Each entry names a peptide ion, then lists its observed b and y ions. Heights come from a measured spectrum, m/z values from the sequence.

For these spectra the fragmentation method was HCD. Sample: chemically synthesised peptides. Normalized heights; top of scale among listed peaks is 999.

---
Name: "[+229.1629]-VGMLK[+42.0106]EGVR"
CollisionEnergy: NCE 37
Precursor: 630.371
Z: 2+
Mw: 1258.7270
peakList:
  175.119: 999  # y1
  331.209: 829  # y3
  329.239: 470  # b1
  517.301: 370  # b3
  630.385: 340  # b4
  931.503: 330  # y8
  386.260: 240  # b2
  800.490: 150  # b5
  929.533: 90  # b6
  460.251: 80  # y4
  986.554: 70  # b7
  743.441: 60  # y6
  400.749: 50  # b5 2+
  274.187: 30  # y2
  465.270: 30  # b6 2+
  874.482: 30  # y7

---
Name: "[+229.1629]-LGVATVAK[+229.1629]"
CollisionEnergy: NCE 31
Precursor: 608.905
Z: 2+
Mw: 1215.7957
peakList:
  343.254: 999  # b1
  499.344: 979  # b3
  718.466: 959  # y5
  874.556: 869  # y7
  447.313: 739  # y2
  647.429: 679  # y4
  570.381: 619  # b4
  376.276: 519  # y1
  400.276: 490  # b2
  546.381: 410  # y3
  671.429: 390  # b5
  770.497: 370  # b6
  841.534: 220  # b7
  817.534: 190  # y6

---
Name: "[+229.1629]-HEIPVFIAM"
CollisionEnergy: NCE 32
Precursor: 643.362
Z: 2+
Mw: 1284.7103
peakList:
  952.545: 999  # b6
  609.356: 979  # b3
  805.477: 769  # b5
  403.242: 699  # b5 2+
  476.776: 400  # b6 2+
  353.708: 280  # b4 2+
  496.272: 180  # b2
  221.095: 150  # y2
  150.058: 120  # y1
  1065.629: 120  # b7
  367.229: 40  # b1
  533.318: 30  # b7 2+
  706.409: 30  # b4
  334.180: 20  # y3
  677.369: 20  # y6
  1136.667: 20  # b8
  568.837: 10  # b8 2+